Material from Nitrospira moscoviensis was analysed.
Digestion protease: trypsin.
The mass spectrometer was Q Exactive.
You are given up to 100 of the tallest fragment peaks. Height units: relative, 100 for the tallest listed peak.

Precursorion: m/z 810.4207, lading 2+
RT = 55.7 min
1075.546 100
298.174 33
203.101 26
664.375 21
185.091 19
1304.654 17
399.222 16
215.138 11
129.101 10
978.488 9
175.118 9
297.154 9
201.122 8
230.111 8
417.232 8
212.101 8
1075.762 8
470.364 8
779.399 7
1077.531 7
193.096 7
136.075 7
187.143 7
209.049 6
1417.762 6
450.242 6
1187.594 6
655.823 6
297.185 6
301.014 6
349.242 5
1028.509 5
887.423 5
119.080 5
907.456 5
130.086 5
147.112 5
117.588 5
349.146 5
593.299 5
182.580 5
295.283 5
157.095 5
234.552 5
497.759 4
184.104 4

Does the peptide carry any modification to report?
None.

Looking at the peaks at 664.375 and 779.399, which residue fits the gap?
Measured gap 115.024 versus residue mass 115.027: a match to aspartate (D).

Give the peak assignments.
y1: 175.118
y3: 450.242
y5: 664.375
y6: 779.399
y7: 907.456
y8: 978.488
y9: 1075.546
y11: 1304.654
b2: 203.101
b4: 417.232
y10-H2O++: 593.299
b2-H2O: 185.091
b3-H2O: 298.174
b4-H2O: 399.222
internal TI-CO: 187.143
internal TQ-H2O: 212.101
internal TI: 215.138
internal TQ: 230.111
internal QPA: 297.154

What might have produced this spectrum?
1) TTITQPAQDLTFQR 99%

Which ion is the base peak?
Assignment for m/z 1075.546: y9, i.e. the last 9 residues (PAQDLTFQR), charge 1+.

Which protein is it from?
Type-2 restriction enzyme PaeR7I (paeR7IR, A0A0K2GCR1), residues 221 to 234.